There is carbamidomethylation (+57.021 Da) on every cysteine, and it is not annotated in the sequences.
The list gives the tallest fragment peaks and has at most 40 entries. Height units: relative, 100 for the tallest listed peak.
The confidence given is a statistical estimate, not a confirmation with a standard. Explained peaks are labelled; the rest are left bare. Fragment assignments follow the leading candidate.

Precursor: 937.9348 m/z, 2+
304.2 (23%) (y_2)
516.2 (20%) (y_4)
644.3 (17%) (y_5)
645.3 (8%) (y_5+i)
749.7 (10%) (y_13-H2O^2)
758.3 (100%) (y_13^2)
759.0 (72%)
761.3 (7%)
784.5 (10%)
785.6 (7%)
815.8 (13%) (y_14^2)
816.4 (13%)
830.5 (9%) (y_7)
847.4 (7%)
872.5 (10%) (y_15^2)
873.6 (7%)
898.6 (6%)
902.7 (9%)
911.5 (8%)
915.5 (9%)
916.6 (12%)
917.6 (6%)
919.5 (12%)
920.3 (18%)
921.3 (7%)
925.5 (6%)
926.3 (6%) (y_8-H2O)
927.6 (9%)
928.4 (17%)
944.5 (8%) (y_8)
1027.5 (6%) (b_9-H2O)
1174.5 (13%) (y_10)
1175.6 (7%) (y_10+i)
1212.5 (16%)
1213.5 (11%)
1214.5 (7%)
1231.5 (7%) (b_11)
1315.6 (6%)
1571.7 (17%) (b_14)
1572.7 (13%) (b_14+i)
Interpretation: MLDPEDMVNSVKPDER [secure]
Molecular formula: C77H127N21O29S2; Calculated monoisotopic mass: 1873.8550 Da; Precursor mass error: +0.0 ppm; Bonds covered: 9 of 15; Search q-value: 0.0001; Protein: Alpha-actinin, sarcomeric (CGI_10003110, K1RH58); Position in protein: 210-225; Stretches of unproven order: P4-D6, M7-V8, S10-V11, P13-D14, E15-R16

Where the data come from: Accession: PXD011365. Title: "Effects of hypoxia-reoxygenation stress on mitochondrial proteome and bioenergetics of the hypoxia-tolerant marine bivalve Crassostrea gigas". The material is from Magallana gigas. Protease used: trypsin. Expect fragment mass errors of up to 0.5 m/z.